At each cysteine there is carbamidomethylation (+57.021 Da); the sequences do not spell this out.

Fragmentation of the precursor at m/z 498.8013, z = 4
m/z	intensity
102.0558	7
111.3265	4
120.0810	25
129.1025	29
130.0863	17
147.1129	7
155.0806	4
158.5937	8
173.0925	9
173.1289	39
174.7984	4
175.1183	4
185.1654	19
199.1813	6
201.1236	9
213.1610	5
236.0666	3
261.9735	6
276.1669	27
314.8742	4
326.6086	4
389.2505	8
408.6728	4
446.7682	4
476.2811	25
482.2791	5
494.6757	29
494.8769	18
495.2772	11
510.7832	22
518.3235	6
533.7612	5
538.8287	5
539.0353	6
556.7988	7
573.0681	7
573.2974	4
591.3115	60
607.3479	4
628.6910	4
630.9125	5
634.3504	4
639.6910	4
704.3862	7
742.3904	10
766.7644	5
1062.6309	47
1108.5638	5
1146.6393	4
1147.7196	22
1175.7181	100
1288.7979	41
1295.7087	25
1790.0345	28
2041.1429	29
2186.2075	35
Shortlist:
1. LVEHKKDVIILLDSITR	secure
Formula: C90H158N24O26 | Calculated monoisotopic mass: 1991.1779 Da | Error: -0.9 ppm | Matched intensity: 51% | Bond coverage: 10 of 16 | From protein: Transcription termination factor Rho (rho, P0AG32) | Protein positions: 253-269 | Measured neutral mass: 1991.176 Da
What each peak is:
y1+: 175.1183
y2+: 276.1669
y3+: 389.2505
y4+: 476.2811
y5+: 591.3115
y6+: 704.3862
b2+: 213.1610
b5+: 607.3479
b9+: 1062.6309
b10+: 1175.7181
b11+: 1288.7979
y5-H2O+: 573.2974
a2+: 185.1654
a10+: 1147.7196
internal SI-CO: 173.1289
internal SI: 201.1236
immonium E: 102.0558

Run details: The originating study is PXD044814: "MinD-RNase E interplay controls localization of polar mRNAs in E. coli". The sample was taken from Escherichia coli. Conditions of this sample: strain: chi1488 (minicell-producing); material: minicells (cell poles); extract: anti-GFP pull-down of MS2-GFP-bound RNA, on-bead tryptic digest. Proteins were cut into peptides with trypsin. What were the spectra measured on? Q Exactive Plus. The peak lists were processed by MaxQuant, which moves fragments of known charge to their 1+ m/z.